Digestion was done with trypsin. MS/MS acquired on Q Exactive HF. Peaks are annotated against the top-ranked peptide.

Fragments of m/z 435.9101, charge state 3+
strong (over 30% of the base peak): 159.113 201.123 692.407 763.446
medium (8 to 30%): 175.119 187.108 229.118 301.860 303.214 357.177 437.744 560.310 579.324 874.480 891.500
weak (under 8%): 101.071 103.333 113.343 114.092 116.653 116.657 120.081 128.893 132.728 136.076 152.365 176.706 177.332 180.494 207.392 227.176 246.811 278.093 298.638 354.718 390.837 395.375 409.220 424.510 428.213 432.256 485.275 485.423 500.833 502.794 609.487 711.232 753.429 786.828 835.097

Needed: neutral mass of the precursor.
The expression (m/z − 1.00728) × 3 evaluates to 1304.708 Da.

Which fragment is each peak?
175.119 [y1 +R]; 303.214 [y2 +K]; 432.256 [y3 +E]; 579.324 [y4 +F]; 692.407 [y5 +L]; 763.446 [y6 +A]; 891.500 [y7 +Q]; 502.794 [y8++ +L]; 560.310 [y9++ +D]; 187.108 [b2 +SV]; 437.744 [y7-NH3++]; 159.113 [a2]; 201.123 [internal DL-CO]; 229.118 [internal DL]; 357.177 [internal DLQ]; 428.213 [internal DLQA]; 101.071 [Q immonium]; 120.081 [F immonium]

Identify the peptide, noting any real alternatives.
SVDLQALFEKR
How sure: confident, 99%
Also possible: none